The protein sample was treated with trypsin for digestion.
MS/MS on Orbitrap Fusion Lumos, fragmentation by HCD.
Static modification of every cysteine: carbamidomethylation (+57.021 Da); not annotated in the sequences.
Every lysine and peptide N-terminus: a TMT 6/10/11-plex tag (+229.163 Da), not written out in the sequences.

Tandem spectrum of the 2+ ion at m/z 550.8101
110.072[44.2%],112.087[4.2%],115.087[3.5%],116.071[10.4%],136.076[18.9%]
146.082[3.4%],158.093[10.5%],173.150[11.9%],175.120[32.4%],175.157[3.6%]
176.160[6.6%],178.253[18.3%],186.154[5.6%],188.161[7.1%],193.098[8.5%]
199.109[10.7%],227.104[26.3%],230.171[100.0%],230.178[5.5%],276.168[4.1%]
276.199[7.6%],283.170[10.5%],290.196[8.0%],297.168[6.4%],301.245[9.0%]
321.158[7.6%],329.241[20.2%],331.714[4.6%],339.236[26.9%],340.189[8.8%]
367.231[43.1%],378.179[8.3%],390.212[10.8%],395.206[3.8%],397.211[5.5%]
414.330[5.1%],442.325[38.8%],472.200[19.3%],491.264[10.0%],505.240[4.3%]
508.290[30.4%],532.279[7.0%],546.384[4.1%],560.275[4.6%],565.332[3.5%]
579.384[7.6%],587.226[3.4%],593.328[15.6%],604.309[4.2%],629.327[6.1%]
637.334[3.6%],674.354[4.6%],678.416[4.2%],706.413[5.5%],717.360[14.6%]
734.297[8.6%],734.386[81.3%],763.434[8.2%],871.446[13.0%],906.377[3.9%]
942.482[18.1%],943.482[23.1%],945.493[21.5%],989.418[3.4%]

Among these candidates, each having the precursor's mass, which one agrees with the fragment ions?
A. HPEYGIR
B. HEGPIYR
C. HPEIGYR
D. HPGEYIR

HPEIGYR, option C. The b and y ion matches total 6 for A, 4 for B, 9 for C and 4 for D.

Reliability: 99%
Fragment matches: intact tag (230.171), y6 (734.386), imm. H (110.072), b1 (367.231), y1 (175.120), y4 (508.290), a1 (339.236), PE internal (227.104), imm. Y (136.076), b3 (593.328), y6-NH3 (717.360), PE-CO internal (199.109), y1-NH3 (158.093), y4-NH3 (491.264), PEI internal (340.189), y3-NH3 (378.179), b5 (763.434), y2-NH3 (321.158), b4 (706.413), PEIG internal (397.211), PEIGY internal (560.275), imm. R-NH3 (112.087), a4 (678.416), y3 (395.206), y5 (637.334), a3 (565.332)